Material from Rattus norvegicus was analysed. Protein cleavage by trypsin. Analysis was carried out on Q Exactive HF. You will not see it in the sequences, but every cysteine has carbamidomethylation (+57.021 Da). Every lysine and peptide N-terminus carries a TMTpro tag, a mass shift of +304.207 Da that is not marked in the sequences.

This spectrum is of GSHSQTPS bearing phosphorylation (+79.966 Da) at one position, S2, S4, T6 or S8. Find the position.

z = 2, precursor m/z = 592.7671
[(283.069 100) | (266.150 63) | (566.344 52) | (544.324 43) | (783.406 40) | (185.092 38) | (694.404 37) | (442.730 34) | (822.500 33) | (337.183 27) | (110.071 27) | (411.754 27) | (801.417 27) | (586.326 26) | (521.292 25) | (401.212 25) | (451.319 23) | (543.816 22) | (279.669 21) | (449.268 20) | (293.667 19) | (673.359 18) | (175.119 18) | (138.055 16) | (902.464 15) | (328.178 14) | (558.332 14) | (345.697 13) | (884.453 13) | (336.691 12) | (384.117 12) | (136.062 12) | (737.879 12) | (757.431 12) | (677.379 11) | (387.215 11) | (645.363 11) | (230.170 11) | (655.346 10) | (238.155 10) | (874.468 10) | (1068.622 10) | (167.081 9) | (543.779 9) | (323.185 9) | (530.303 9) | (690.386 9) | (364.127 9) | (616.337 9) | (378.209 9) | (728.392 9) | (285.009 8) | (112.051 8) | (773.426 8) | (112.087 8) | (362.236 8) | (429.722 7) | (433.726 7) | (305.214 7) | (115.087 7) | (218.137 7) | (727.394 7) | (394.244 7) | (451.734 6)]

The location is S8: GSHSQTPS[Phospho]. The fragment evidence, y2+ at 283.069, b6++ at 451.734 and b6+ at 902.464, agrees with S8 but not with T6. Compatible with y2+ at 283.069, b4++ at 337.183 and b5+ at 801.417: S8. Not compatible: S4. S8, not S2, is consistent with y2+ at 283.069, b4++ at 337.183 and b5+ at 801.417.

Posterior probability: 0.99
Annotation:
  110.071 H immonium
  185.092 y2-H3PO4+
  283.069 y2+
  305.214 tag ion
  328.178 b4-H2O++
  337.183 b4++
  362.236 b1+
  384.117 y3+
  401.212 b5++
  442.730 b6-H2O++
  449.268 b2+
  451.734 b6++
  543.779 parent-H3PO4++
  558.332 a3+
  586.326 b3+
  645.363 a4+
  655.346 b4-H2O+
  673.359 b4+
  773.426 a5+
  783.406 b5-H2O+
  801.417 b5+
  874.468 a6+
  884.453 b6-H2O+
  902.464 b6+